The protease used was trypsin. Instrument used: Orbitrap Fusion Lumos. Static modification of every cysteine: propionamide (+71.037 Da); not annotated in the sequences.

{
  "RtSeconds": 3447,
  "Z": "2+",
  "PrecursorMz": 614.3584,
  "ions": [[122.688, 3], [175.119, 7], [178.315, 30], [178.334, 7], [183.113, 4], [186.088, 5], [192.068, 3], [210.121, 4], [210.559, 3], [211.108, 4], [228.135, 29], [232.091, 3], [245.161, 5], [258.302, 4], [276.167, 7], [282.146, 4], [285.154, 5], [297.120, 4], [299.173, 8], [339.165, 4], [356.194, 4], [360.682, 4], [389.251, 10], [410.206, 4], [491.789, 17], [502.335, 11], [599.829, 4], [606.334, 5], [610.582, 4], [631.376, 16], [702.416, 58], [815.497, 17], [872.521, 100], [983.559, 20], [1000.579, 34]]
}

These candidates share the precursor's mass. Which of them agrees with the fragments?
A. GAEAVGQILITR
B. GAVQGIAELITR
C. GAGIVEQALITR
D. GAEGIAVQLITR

The answer is B. Number of matched b and y ions: 4 for A, 11 for B, 6 for C and 4 for D.

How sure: almost certain, 99%
Labelled peaks: 872.521 = y8; 702.416 = y6; 1000.579 = y9; 228.135 = b3; 983.559 = y9-NH3; 491.789 = y9-H2O++; 815.497 = y7; 631.376 = y5; 502.335 = y4; 389.251 = y3; 299.173 = AVQ internal; 276.167 = y2; 175.119 = y1; 285.154 = VQG internal; 186.088 = QG internal; 356.194 = b4; 339.165 = b4-NH3; 210.121 = b3-H2O